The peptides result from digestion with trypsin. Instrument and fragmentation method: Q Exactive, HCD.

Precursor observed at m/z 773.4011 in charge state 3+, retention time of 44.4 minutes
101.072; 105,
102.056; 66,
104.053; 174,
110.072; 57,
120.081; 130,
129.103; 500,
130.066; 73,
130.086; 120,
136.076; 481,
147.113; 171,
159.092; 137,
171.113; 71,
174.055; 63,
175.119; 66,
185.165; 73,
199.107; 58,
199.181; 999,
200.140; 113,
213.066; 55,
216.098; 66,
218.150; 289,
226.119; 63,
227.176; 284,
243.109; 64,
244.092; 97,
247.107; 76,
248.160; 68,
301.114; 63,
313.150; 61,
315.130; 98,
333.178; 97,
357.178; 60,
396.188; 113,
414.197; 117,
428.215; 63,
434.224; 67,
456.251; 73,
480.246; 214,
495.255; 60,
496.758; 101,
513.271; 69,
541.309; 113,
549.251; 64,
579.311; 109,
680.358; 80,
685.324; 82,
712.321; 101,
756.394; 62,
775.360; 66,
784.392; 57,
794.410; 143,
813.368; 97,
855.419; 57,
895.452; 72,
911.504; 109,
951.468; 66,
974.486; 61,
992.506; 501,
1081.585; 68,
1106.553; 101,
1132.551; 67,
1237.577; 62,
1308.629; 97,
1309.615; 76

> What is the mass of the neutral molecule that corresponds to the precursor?
A neutral mass of 2317.181 Da follows from (m/z − 1.00728) × 3.

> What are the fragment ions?
m/z 147.113: y1 +K
m/z 218.150: y2 +A
m/z 333.178: y3 +D
m/z 480.246: y4 +F
m/z 579.311: y5 +V
m/z 680.358: y6 +T
m/z 794.410: y7 +N
m/z 895.452: y8 +T
m/z 992.506: y9 +P
m/z 496.758: y9^2+
m/z 1106.553: y10 +N
m/z 1237.577: y11 +M
m/z 1308.629: y12 +A
m/z 227.176: b2 +LI
m/z 911.504: b9
m/z 456.251: b9^2+
m/z 541.309: b11^2+ +VA
m/z 129.103: y1-H2O
m/z 130.086: y1-NH3
m/z 200.140: y2-H2O
m/z 974.486: y9-H2O
m/z 199.181: a2
m/z 171.113: int(IG)
m/z 199.107: int(PT)
m/z 216.098: int(TN)
m/z 243.109: int(NQ)
m/z 244.092: int(GDA)
m/z 313.150: int(NPT)
m/z 315.130: int(GDAA)
m/z 357.178: int(IGDA)
m/z 414.197: int(PTNT)
m/z 513.271: int(PTNTV)
m/z 101.072: immonium Q
m/z 104.053: immonium M
m/z 120.081: immonium F

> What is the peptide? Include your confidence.
LIGDAAKNQVAMNPTNTVFDAK
Certainty: 99%